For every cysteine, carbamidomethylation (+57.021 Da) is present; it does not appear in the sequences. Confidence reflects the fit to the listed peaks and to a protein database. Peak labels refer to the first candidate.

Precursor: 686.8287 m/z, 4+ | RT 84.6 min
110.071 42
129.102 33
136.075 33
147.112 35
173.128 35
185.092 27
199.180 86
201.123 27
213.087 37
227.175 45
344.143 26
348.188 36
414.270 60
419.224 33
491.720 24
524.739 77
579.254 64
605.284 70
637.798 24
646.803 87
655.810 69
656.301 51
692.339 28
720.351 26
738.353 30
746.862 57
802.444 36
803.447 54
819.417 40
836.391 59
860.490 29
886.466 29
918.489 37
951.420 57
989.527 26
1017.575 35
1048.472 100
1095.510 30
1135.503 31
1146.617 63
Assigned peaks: imm H = 110.071; y1-H2O = 129.102; imm Y = 136.075; y1 = 147.112; internal TV-CO = 173.128; internal SP = 185.092; internal TV = 201.123; internal PD = 213.087; y4 = 348.188; y5 = 419.224; b9++ = 491.720; y11++ = 524.739; y6 = 579.254; b11++ = 605.284; b12-H2O++ = 646.803; b12++ = 655.810; y7 = 692.339; b14-H2O++ = 746.862; y9 = 836.391; y10 = 951.420; y11 = 1048.472; y12 = 1135.503
Best match: TN[+0.9840]HIGHTGYLNTVTVSPDGSLCASGGK, strong, 85%; another sequence or form, very weak, 15%
Modifications: deamidation on N2; Calculated mass: 2743.2872 Da; Precursor mass error: -0.5 ppm; Matched intensity: 59%; From protein: Small ribosomal subunit protein RACK1 (Rack1, P68040)

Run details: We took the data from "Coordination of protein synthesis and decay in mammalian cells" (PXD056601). The analysed material came from Mus musculus. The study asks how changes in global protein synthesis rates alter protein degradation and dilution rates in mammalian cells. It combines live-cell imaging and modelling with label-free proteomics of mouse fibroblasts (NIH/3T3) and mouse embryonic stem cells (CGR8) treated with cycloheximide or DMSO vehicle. Proteins were subjected to digestion with trypsin. Instrument used: Orbitrap Exploris 480. Fragmentation used: HCD.